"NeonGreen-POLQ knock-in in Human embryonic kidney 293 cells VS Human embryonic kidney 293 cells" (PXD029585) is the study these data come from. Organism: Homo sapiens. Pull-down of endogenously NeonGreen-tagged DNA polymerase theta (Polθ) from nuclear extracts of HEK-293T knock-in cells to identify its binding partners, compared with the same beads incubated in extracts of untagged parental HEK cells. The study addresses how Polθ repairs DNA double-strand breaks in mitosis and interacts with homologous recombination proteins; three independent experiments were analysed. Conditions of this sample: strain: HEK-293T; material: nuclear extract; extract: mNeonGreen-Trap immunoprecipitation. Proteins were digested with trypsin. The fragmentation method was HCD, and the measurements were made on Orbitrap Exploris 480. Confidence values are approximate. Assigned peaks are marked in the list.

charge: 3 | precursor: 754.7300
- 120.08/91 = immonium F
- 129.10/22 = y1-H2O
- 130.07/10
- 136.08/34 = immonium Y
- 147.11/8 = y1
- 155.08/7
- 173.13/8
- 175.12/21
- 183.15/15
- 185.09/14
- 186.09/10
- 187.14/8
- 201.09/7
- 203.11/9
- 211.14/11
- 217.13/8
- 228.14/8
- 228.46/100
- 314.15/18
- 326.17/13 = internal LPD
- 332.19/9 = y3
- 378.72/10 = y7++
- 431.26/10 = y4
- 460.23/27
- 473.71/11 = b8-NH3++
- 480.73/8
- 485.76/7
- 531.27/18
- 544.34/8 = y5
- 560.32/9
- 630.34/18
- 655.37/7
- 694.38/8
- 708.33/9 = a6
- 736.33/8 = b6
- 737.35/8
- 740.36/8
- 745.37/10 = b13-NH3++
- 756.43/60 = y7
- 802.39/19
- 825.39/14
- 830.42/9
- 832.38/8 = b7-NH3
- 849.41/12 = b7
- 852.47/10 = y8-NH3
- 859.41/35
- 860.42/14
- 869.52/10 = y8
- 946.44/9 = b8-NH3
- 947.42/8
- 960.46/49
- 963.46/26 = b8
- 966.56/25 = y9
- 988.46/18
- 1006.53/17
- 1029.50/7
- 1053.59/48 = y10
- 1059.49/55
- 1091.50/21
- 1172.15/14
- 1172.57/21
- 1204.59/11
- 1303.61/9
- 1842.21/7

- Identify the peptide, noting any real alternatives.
  NTDKNYLNFVSPLPDIVGQK 99%

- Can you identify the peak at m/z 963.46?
  mz=963.46; ion=b8; description=the first 8 residues (NTDKNYLN), charge 1+